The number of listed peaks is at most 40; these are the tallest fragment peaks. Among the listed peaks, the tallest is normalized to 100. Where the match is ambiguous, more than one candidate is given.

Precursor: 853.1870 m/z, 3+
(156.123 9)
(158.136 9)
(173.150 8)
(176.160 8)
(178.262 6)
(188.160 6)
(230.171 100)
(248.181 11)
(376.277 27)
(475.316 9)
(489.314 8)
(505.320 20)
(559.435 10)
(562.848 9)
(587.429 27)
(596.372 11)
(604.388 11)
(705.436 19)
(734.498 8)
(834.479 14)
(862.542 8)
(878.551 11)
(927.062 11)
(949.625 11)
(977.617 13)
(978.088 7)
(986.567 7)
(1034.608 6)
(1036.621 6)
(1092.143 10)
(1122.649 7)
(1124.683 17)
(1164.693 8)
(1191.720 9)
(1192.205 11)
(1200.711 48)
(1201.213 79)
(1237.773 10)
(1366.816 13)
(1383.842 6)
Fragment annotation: 376.277 y1 +K[TMT6plex]; 505.320 y2 +E; 604.388 y3 +V; 705.436 y4 +T; 834.479 y5 +E; 596.372 y6++ +K[TMT6plex]; 587.429 b1 +[TMT6plex]-K[TMT6plex]; 734.498 b2 +F; 878.551 b4 +SG; 977.617 b5 +V; 489.314 b5++; 1124.683 b6 +F; 562.848 b6++; 1237.773 b7 +L; 1366.816 b8 +E; 862.542 b9++ +K[TMT6plex]; 927.062 b10++ +E; 559.435 a1; 949.625 a5; 230.171 tag ion
ID: [TMT6plex]-K[TMT6plex]FSGVFLEK[TMT6plex]ETVEK[TMT6plex] [very strong]
Modified residues: a TMT 6/10/11-plex tag on the N-terminus, a TMT 6/10/11-plex tag on K1, a TMT 6/10/11-plex tag on K9 and a TMT 6/10/11-plex tag on K14; Precursor mass error: +2.1 ppm; Intensity explained: 57%; Cleavages seen: 12 of 13; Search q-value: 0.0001; Source protein: Indolethylamine N-methyltransferase (Inmt, G3HJL9); Position in protein: 211-224; Measured neutral mass: 2556.539 Da; Residues the ladder does not order: S3-G4

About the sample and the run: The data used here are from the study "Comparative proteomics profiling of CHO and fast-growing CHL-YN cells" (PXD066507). Sampled organism(s): Cricetulus griseus. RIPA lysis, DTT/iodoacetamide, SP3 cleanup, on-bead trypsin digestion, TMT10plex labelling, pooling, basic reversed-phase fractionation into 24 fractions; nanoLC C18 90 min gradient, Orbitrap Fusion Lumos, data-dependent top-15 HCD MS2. Conditions of this sample: tmt channels: CHO-K1-IgG cells, CHL-YN-IgG cells, lung tissue (triplicates); fraction: 24. Peptides were produced with trypsin as the protease. Setup: Orbitrap Fusion Lumos, HCD.